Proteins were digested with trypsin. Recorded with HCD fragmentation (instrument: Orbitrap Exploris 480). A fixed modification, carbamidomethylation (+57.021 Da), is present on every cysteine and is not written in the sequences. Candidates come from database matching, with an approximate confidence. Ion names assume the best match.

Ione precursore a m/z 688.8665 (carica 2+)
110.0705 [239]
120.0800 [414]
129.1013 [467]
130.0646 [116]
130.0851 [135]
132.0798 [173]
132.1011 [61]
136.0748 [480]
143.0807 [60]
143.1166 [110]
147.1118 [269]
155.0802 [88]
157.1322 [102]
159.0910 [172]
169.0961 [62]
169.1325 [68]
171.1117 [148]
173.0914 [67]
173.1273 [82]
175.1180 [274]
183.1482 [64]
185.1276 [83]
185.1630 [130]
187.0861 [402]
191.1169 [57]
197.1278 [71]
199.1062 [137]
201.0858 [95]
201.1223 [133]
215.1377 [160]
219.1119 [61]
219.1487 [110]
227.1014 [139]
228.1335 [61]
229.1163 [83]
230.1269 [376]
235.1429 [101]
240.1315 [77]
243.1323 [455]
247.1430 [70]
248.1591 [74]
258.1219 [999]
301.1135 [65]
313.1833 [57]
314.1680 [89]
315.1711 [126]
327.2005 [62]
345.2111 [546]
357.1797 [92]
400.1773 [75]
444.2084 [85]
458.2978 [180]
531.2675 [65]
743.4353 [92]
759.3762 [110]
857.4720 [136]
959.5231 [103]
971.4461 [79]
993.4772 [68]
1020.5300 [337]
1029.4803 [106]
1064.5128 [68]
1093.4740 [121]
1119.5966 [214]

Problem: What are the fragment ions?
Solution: 129.10 -> y1-H2O, 130.09 -> y1-NH3, 136.07 -> immonium Y, 147.11 -> y1, 159.09 -> immonium W, 230.13 -> a2, 248.16 -> y2, 258.12 -> b2, 301.11 -> internal-NGE, 327.20 -> y3-H2O, 345.21 -> y3, 400.18 -> internal-NGEV, 458.30 -> y4, 857.47 -> y8, 1020.53 -> y9, 1119.60 -> y10

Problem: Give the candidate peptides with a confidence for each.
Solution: AWVYNGEVLPTK
Certainty: 0.99